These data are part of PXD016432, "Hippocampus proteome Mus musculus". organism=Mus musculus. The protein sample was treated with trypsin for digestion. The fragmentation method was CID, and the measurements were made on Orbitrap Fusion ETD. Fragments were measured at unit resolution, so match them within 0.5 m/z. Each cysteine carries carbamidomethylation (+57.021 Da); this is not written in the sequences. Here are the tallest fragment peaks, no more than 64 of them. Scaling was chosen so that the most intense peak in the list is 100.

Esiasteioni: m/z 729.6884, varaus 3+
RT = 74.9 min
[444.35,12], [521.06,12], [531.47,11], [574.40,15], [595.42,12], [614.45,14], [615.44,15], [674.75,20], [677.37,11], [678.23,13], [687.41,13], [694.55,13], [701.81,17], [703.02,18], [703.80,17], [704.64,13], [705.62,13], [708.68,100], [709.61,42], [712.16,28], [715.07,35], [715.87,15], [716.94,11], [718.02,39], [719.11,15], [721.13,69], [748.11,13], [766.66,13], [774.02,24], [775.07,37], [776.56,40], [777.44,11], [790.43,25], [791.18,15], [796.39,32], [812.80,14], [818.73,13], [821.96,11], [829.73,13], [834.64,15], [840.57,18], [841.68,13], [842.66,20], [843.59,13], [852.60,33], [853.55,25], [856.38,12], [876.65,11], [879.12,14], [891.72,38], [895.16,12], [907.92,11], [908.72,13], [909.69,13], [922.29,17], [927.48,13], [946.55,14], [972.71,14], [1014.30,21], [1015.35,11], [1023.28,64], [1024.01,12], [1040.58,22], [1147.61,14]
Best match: [+43.0058]-VTEQLIEAISNGDFESYTK (confidence 80%); alternatively something unlisted (confidence 20%)
Assignments: 521.06 -> b_9 2+; 574.40 -> y_10 2+; 614.45 -> b_5; 856.38 -> b_7; 907.92 -> y_16 2+; 927.48 -> b_8; 946.55 -> y_8; 972.71 -> y_17 2+; 1023.28 -> y_18 2+; 1040.58 -> b_9; 1147.61 -> y_10